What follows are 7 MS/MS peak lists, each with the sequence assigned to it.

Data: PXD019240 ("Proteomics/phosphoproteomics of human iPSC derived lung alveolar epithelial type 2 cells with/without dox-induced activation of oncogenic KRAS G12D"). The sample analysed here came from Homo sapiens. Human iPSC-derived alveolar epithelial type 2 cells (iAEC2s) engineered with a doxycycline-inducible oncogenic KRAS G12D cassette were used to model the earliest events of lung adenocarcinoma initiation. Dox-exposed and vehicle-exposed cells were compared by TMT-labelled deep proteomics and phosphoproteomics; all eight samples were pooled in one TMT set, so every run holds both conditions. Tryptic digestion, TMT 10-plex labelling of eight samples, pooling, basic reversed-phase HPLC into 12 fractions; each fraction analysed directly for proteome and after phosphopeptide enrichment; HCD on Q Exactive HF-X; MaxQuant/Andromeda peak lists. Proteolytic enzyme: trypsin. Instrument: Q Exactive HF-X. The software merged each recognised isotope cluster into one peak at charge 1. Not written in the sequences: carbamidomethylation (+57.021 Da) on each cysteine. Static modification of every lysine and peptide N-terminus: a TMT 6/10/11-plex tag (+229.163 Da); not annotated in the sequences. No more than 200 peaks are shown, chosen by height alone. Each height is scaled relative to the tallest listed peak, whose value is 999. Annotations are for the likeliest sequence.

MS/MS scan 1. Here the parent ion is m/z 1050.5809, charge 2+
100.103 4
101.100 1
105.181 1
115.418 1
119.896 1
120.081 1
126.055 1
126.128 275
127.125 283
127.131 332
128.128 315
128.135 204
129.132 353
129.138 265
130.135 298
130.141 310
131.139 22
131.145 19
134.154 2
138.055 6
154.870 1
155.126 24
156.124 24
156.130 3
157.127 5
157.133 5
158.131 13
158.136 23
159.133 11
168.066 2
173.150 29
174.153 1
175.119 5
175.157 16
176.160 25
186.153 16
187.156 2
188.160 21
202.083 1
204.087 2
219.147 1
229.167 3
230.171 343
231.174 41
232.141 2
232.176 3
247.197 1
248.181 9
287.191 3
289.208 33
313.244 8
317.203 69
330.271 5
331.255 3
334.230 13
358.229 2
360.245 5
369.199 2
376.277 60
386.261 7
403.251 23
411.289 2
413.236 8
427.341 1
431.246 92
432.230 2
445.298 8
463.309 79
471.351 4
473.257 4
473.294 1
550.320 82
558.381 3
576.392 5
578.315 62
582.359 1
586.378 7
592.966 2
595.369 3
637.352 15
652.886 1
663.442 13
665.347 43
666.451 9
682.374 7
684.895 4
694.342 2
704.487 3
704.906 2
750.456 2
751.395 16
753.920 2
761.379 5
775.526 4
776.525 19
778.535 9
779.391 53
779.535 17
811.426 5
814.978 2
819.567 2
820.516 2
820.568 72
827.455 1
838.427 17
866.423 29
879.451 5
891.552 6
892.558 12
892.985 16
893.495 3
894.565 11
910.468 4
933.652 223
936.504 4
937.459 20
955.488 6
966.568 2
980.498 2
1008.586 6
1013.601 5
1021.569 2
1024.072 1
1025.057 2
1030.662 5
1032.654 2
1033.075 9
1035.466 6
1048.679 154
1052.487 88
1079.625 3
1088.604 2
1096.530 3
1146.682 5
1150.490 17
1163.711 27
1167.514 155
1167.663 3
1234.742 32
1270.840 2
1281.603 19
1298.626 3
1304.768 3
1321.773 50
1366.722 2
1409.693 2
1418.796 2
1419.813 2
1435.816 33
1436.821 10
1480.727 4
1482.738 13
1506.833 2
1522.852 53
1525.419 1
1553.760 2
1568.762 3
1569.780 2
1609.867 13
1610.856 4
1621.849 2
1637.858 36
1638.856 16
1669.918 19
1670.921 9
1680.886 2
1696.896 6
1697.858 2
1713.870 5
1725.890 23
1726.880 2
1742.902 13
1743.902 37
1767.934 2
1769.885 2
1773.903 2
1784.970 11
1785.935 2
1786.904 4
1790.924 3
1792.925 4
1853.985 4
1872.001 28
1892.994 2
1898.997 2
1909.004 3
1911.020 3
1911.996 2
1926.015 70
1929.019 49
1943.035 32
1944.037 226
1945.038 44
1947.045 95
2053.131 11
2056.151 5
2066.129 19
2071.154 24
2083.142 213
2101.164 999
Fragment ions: y1 +K = 376.277, y2 +S = 463.309, y3 +K = 820.568, y4 +I = 933.652, y5 +D = 1048.679, y6 +D = 1163.711, y6++ = 582.359, y7 +A = 1234.742, y8 +S = 1321.773, y9 +N = 1435.816, y10 +S = 1522.852, y11 +F = 1669.918, b1 +S = 317.203, b2 +N = 431.246, b3 +F = 578.315, b4 +S = 665.347, b5 +N = 779.391, b6 +S = 866.423, b7 +A = 937.459, b8 +D = 1052.487, b9 +D = 1167.514, b11 +IK = 1637.858, y2-H2O = 445.298, y5-H2O = 1030.662, y6-NH3 = 1146.682, y9-NH3 = 1418.796, b2-H2O = 413.236, b5-H2O = 761.379, b8-NH3 = 1035.466, b9-NH3 = 1150.490, a1 = 289.208, a2 = 403.251, a3 = 550.320, a4 = 637.352, a5 = 751.395, a6 = 838.427, a11 = 1609.867, internal-IKS = 558.381, internal-DIK = 586.378, immonium F = 120.081, intact tag = 230.171, reporter ion = 126.128, reporter ion = 127.125, reporter ion = 127.131, reporter ion = 128.128, reporter ion = 128.135, reporter ion = 129.132, reporter ion = 129.138, reporter ion = 130.135, reporter ion = 130.141, reporter ion = 131.139, reporter ion = 131.145, intact tag 13C = 231.174, intact tag 13C2 = 232.176, y9 13C = 1436.821, b11 13C = 1638.856, y11 13C = 1670.921
Peptide call: SNFSNSADDIKSK, almost certain
Formula: C82[13C]12H153N20[15N]3O30 | Theoretical neutral mass: 2099.1467 Da | Backbone bonds with an ion: 12 of 12 | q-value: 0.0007 | Residues whose order the peaks leave open: none

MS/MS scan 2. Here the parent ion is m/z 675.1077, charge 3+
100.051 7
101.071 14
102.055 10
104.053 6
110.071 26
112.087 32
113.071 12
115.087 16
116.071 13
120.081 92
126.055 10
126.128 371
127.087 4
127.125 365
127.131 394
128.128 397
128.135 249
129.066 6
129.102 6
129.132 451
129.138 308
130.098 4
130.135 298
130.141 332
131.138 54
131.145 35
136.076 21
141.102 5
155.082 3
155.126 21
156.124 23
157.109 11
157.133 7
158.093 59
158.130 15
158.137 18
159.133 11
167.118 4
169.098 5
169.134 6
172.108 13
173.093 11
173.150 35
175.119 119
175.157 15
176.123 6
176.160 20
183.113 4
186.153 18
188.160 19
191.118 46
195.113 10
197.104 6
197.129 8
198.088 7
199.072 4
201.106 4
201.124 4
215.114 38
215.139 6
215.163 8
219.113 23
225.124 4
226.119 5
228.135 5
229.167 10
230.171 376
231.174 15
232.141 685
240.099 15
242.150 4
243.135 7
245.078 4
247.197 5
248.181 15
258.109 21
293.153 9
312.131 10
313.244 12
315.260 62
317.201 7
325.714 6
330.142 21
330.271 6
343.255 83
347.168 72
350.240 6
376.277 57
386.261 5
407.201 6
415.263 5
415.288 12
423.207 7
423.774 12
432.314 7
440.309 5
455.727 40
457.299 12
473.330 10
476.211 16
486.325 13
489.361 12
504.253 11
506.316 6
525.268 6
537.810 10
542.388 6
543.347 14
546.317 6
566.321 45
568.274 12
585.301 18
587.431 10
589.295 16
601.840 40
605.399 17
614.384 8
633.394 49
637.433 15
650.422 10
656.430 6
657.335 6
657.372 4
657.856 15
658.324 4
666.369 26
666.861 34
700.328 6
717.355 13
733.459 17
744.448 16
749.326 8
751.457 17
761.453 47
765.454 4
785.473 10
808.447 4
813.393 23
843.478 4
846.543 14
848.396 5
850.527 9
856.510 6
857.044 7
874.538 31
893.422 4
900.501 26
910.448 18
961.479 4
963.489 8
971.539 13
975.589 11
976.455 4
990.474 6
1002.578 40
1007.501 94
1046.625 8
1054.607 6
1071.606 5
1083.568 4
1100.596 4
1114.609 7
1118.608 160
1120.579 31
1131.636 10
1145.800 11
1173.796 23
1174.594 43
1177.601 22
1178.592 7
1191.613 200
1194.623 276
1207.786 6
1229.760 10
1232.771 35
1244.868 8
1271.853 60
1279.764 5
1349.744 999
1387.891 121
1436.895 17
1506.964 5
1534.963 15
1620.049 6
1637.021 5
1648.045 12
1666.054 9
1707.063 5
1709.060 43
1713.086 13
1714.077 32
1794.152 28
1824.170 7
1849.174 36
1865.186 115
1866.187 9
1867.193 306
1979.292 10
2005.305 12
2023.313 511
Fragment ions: y1 +K = 376.277, y2 +L = 489.361, y4 +DF = 751.457, y5 +V = 850.527, y6 +K = 1207.786, y9 +GTA = 1436.895, b1 +K = 587.431, b5 = 1173.796, b7 +VD = 1387.891, b8 +F = 1534.963, b9 +L = 1648.045, a5 = 1145.800, a8 = 1506.964, a9 = 1620.049, prec = 2023.313, immonium F = 120.081, intact tag = 230.171, reporter ion = 126.128, reporter ion = 127.125, reporter ion = 127.131, reporter ion = 128.128, reporter ion = 128.135, reporter ion = 129.132, reporter ion = 129.138, reporter ion = 130.135, reporter ion = 130.141, reporter ion = 131.138, reporter ion = 131.145, intact tag 13C = 231.174
Peptide call: KGTAKVDFLK, highly likely
Formula: C83[13C]16H167N17[15N]4O22 | Theoretical neutral mass: 2022.3013 Da | Backbone bonds with an ion: 7 of 9 | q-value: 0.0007 | Residues whose order the peaks leave open: G2-A4

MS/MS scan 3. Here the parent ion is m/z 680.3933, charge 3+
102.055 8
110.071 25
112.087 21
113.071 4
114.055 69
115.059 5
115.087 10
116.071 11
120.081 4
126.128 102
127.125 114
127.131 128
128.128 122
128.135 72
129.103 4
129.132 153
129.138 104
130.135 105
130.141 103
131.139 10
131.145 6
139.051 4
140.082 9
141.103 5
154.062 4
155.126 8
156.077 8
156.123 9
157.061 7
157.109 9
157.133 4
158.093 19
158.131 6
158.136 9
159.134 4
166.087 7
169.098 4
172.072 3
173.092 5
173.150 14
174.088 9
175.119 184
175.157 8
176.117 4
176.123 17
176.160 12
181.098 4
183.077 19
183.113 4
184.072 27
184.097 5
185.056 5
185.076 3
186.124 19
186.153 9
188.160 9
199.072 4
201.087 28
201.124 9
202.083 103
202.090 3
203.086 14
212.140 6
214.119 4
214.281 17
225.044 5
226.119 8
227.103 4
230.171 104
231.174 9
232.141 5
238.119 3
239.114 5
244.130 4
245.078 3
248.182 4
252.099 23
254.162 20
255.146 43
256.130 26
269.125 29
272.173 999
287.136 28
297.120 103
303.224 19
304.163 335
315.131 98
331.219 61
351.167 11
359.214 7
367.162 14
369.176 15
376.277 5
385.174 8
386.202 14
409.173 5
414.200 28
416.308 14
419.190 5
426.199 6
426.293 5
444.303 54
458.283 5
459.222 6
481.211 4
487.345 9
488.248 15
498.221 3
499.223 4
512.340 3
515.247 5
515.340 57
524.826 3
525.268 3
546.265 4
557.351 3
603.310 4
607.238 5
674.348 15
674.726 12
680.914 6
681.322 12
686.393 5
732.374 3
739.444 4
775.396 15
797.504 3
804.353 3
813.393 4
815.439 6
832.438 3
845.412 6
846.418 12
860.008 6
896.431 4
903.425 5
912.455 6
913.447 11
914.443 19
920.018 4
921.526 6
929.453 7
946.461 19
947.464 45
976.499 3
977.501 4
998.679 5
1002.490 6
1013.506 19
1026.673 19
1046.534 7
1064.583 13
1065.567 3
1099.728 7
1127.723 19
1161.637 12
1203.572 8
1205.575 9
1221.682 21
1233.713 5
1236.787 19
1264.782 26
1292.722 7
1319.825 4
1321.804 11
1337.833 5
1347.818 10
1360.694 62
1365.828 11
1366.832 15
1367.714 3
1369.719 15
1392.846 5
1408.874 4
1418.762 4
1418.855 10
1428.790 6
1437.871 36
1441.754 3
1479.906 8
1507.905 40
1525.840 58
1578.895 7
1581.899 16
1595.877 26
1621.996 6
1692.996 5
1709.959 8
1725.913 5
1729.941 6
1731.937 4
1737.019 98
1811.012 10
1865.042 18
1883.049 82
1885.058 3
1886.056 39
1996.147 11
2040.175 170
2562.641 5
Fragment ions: y1 +R = 175.119, y2 +E = 304.163, y3 +D = 419.190, y5 +AI = 603.310, y6 +A = 674.348, y7 +T = 775.396, y8 +H = 912.455, y9 +T = 1013.506, y13 = 1595.877, b1 +T = 331.219, b2 +I = 444.303, b3 +A = 515.340, b6 +PGK = 1026.673, b7 +T = 1127.723, b8 +H = 1264.782, b9 +T = 1365.828, b11 +AA = 1507.905, y1-H2O = 157.109, y1-NH3 = 158.093, y2-NH3 = 287.136, y4-NH3 = 515.247, b2-H2O = 426.293, b9-H2O = 1347.818, b10-H2O = 1418.855, a1 = 303.224, a2 = 416.308, a3 = 487.345, a6 = 998.679, a7 = 1099.728, a8 = 1236.787, a9 = 1337.833, a11 = 1479.906, prec-NH3+++ = 674.726, internal-APG = 226.119, internal-TAA = 244.130, internal-PGK = 512.340, immonium E = 102.055, immonium H = 110.071, immonium R-NH3 = 112.087, intact tag = 230.171, reporter ion = 126.128, reporter ion = 127.125, reporter ion = 127.131, reporter ion = 128.128, reporter ion = 128.135, reporter ion = 129.132, reporter ion = 129.138, reporter ion = 130.135, reporter ion = 130.141, reporter ion = 131.139, reporter ion = 131.145, y1 13C = 176.123, intact tag 13C = 231.174, b9 13C = 1366.832
Peptide call: TIAPGKTHTAAIDER, almost certain
Formula: C83[13C]8H153N23[15N]2O27 | Theoretical neutral mass: 2038.1577 Da | Backbone bonds with an ion: 12 of 14 | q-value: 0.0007 | Residues whose order the peaks leave open: P4-K6

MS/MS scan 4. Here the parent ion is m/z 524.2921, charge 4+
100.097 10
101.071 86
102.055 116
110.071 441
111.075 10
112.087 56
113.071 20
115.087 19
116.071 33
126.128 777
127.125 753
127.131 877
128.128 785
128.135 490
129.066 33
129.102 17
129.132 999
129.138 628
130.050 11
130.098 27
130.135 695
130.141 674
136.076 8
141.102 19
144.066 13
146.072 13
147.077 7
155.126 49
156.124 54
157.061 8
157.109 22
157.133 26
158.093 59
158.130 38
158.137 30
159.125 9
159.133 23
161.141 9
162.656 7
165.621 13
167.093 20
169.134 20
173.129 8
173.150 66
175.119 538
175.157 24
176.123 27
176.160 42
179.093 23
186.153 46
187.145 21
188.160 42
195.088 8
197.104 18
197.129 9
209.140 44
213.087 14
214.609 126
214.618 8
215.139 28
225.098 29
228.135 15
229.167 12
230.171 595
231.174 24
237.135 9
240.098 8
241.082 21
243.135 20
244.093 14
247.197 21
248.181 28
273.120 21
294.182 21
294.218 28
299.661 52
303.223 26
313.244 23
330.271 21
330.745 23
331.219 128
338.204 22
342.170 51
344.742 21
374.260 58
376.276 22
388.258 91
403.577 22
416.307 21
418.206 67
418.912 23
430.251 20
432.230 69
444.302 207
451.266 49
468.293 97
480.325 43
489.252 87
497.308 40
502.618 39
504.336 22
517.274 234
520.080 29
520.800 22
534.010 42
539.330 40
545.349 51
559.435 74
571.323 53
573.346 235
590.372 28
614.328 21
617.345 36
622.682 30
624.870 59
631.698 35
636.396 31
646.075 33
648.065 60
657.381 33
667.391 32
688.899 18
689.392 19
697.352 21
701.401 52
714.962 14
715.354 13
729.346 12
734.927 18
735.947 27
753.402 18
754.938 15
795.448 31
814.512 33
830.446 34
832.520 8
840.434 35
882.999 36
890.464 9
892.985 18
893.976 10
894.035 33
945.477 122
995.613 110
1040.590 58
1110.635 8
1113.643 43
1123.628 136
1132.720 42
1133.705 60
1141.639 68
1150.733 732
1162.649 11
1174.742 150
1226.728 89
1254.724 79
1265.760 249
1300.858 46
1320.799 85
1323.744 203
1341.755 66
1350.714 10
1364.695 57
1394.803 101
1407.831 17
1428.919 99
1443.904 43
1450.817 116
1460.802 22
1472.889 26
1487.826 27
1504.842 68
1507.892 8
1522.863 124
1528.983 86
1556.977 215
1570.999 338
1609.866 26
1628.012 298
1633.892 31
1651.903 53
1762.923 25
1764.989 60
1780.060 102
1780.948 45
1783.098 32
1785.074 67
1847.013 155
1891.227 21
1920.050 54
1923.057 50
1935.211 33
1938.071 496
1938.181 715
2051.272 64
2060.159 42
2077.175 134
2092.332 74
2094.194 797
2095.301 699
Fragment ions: y1 +R = 175.119, y3 +QD = 418.206, y4 +V = 517.274, y6 +HV = 753.402, y7 +S = 840.434, y11++ = 734.927, b2 +SD = 432.230, b3 +G = 489.252, b5++ +HG = 342.170, b6 +K = 1040.590, b6++ = 520.800, b7 +T = 1141.639, b7++ = 571.323, b8 +L = 1254.724, b8+++ = 418.912, b9 +S = 1341.755, b14 = 1920.050, y1-H2O = 157.109, y1-NH3 = 158.093, y2-NH3 = 273.120, y10-NH3 = 1394.803, b7-H2O = 1123.628, b9-H2O = 1323.744, b10-H2O = 1460.802, a7 = 1113.643, a8 = 1226.728, immonium Q = 101.071, immonium H = 110.071, immonium R-NH3 = 112.087, intact tag = 230.171, reporter ion = 126.128, reporter ion = 127.125, reporter ion = 127.131, reporter ion = 128.128, reporter ion = 128.135, reporter ion = 129.132, reporter ion = 129.138, reporter ion = 130.135, reporter ion = 130.141, immonium H 13C = 111.075, y1 13C = 176.123, intact tag 13C = 231.174
Peptide call: SDGHGKTLSHVVQDR, almost certain
Formula: C83[13C]8H150N26[15N]2O28 | Theoretical neutral mass: 2093.1383 Da | Backbone bonds with an ion: 11 of 14 | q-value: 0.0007 | Residues whose order the peaks leave open: S1-D2, H10-V11, Q13-D14

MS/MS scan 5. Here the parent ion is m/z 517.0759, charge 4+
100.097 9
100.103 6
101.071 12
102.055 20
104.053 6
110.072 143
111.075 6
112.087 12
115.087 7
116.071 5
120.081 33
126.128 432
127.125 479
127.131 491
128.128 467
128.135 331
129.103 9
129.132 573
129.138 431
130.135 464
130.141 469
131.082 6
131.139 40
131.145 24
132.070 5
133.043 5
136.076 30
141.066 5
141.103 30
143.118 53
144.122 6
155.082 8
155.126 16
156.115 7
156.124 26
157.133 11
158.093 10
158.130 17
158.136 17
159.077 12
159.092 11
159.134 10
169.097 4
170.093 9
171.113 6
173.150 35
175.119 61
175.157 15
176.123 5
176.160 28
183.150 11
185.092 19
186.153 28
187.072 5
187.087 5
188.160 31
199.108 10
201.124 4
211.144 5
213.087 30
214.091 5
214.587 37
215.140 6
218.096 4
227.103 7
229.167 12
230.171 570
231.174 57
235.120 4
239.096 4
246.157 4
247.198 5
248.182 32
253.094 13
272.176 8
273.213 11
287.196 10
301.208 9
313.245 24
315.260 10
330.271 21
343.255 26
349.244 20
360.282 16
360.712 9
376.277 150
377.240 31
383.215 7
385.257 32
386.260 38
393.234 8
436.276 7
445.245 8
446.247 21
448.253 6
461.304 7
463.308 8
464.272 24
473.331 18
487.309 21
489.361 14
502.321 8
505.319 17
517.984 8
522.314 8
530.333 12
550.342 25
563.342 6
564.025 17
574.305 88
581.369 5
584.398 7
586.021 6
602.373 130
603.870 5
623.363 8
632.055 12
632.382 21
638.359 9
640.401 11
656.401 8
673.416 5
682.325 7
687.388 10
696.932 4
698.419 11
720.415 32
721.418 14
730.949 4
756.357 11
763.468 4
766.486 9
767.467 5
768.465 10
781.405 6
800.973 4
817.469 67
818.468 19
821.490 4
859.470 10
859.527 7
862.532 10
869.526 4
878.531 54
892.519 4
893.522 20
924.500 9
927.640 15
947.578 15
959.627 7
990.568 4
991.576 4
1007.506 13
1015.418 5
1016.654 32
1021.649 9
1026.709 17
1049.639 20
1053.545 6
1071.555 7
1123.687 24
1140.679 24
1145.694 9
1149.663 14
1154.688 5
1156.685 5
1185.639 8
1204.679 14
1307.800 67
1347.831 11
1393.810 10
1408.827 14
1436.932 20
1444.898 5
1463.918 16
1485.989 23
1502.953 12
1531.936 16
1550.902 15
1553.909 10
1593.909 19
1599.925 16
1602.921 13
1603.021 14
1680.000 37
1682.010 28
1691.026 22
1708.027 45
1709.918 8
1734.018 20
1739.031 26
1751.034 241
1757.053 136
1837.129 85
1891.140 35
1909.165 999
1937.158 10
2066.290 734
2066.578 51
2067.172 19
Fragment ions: y1 +K = 376.277, y2 +E = 505.319, y3 +P = 602.373, y4 +K = 959.627, y5 +G = 1016.654, y6 +E = 1145.694, y7 +K = 1502.953, b1 +F = 377.240, b2 +S = 464.272, b3 +V = 563.342, b5 +KE = 1049.639, b7 +GK = 1463.918, y2-H2O = 487.309, a1 = 349.244, a2 = 436.276, a5 = 1021.649, immonium E = 102.055, immonium F = 120.081, intact tag = 230.171, reporter ion = 126.128, reporter ion = 127.125, reporter ion = 127.131, reporter ion = 128.128, reporter ion = 128.135, reporter ion = 129.132, reporter ion = 129.138, reporter ion = 130.135, reporter ion = 130.141, reporter ion = 131.139, reporter ion = 131.145, intact tag 13C = 231.174
Peptide call: FSVKEGKPEK, highly likely
Formula: C84[13C]16H165N17[15N]4O24 | Theoretical neutral mass: 2064.2755 Da | Backbone bonds with an ion: 9 of 9 | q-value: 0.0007 | Residues whose order the peaks leave open: none

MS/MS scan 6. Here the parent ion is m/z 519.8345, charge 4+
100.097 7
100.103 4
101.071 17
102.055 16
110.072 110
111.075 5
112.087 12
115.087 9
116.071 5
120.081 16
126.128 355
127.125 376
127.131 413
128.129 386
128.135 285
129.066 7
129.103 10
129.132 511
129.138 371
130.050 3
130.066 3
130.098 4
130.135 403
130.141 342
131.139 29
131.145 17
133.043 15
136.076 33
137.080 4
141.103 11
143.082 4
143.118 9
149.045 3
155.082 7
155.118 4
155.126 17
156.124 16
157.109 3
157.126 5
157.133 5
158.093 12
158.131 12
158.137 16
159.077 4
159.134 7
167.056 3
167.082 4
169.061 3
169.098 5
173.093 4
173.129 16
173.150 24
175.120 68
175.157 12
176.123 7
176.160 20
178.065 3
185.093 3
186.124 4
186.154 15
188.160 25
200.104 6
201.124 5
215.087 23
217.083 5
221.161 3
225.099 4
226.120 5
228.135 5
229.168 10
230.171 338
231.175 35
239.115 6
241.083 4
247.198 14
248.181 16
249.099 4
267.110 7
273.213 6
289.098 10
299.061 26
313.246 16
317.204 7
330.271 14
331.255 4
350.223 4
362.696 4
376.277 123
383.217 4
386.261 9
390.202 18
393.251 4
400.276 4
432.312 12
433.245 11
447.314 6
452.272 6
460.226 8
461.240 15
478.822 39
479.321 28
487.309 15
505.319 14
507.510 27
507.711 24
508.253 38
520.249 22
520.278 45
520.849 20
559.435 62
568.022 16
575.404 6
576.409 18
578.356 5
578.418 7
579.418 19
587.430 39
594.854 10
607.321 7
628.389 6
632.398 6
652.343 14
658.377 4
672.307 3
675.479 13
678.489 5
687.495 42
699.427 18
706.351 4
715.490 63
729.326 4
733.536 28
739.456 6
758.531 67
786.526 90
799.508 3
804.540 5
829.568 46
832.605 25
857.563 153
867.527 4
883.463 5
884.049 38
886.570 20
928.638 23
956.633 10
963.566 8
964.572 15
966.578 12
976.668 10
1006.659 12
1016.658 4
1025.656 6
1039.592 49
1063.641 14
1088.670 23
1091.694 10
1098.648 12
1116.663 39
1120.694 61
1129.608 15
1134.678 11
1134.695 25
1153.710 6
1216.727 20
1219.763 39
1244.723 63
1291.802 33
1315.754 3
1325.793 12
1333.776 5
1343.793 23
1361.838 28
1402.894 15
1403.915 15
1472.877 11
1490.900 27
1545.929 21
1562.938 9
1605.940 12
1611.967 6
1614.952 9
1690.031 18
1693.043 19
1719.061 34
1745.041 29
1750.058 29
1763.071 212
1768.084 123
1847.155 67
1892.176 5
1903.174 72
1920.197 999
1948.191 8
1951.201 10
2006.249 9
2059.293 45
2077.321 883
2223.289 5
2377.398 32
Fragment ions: y1 +K = 376.277, y2 +K = 733.536, y3 +V = 832.605, y5 +CQ = 1120.694, y6 +V = 1219.763, y8 +AA = 1361.838, b1 +K = 587.430, b2 +Q = 715.490, b3 +A = 786.526, b4 +A = 857.563, b5 +V = 956.633, b5++ = 478.822, b6 +C = 1116.663, b7 +Q = 1244.723, b8 +V = 1343.793, y9-NH3 = 1472.877, b6-H2O = 1098.648, a1 = 559.435, a2 = 687.495, a3 = 758.531, a4 = 829.568, a5 = 928.638, a6 = 1088.670, a7 = 1216.727, immonium Q = 101.071, immonium C(cam) = 133.043, intact tag = 230.171, reporter ion = 126.128, reporter ion = 127.125, reporter ion = 127.131, reporter ion = 128.129, reporter ion = 128.135, reporter ion = 129.132, reporter ion = 129.138, reporter ion = 130.135, reporter ion = 130.141, reporter ion = 131.139, reporter ion = 131.145, intact tag 13C = 231.175, b5++ 13C = 479.321
Peptide call: KQAAVCQVKK, almost certain
Formula: C81[13C]16H170N20[15N]4O22S | Theoretical neutral mass: 2075.3060 Da | Backbone bonds with an ion: 9 of 9 | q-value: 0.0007 | Residues whose order the peaks leave open: none

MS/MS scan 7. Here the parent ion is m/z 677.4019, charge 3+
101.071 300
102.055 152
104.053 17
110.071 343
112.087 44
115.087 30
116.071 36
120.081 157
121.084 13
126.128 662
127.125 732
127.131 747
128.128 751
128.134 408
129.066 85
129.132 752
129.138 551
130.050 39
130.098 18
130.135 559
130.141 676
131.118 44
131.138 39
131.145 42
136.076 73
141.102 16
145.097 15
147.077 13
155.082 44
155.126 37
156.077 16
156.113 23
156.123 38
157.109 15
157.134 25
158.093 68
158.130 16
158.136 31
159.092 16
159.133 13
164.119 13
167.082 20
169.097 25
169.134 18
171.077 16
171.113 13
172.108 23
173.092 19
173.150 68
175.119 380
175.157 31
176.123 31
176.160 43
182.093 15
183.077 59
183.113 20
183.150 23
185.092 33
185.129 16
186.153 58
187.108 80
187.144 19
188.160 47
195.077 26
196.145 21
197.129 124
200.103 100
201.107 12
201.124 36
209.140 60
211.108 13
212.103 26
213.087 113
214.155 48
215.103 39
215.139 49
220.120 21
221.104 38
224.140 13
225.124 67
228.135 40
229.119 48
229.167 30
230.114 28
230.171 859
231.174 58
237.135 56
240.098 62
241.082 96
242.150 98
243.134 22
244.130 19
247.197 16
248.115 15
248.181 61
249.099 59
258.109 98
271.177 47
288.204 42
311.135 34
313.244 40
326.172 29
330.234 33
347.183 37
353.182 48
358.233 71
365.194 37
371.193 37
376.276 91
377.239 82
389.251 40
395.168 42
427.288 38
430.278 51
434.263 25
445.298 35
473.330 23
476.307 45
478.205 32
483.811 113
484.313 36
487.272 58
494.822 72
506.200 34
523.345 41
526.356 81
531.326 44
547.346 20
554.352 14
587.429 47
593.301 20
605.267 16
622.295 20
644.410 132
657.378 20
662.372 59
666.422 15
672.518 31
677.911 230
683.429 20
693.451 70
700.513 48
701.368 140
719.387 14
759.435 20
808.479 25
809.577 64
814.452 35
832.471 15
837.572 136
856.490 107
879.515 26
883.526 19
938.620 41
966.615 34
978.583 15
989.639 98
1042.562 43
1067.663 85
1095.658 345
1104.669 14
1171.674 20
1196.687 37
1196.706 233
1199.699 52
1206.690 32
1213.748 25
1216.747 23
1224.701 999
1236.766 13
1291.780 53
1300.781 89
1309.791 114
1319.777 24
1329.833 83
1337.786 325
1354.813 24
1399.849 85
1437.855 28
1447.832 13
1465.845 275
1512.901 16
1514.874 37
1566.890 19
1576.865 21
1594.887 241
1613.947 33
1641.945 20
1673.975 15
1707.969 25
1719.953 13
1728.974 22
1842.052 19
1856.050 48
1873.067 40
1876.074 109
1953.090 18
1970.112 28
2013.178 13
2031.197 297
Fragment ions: y1 +R = 175.119, y2 +L = 288.204, y3 +T = 389.251, y6++ +LKE = 494.822, y8 +LD = 1216.747, y9 +I = 1329.833, b1 +Q = 358.233, b2 +E = 487.272, b4 +VD = 701.368, b5 +I = 814.452, b7 +LD = 1042.562, b9 +LK = 1512.901, b10 +E = 1641.945, y1-H2O = 157.109, y1-NH3 = 158.093, y2-NH3 = 271.177, a1 = 330.234, a10 = 1613.947, immonium Q = 101.071, immonium E = 102.055, immonium R-NH3 = 112.087, intact tag = 230.171, reporter ion = 126.128, reporter ion = 127.125, reporter ion = 127.131, reporter ion = 128.128, reporter ion = 128.134, reporter ion = 129.132, reporter ion = 129.138, reporter ion = 130.135, reporter ion = 130.141, reporter ion = 131.138, reporter ion = 131.145, y1 13C = 176.123, intact tag 13C = 231.174
Peptide call: QEVDILDLKETLR, highly likely
Formula: C84[13C]8H158N20[15N]2O28 | Theoretical neutral mass: 2029.1825 Da | Backbone bonds with an ion: 9 of 12 | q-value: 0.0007 | Residues whose order the peaks leave open: V3-D4, L6-D7, L8-K9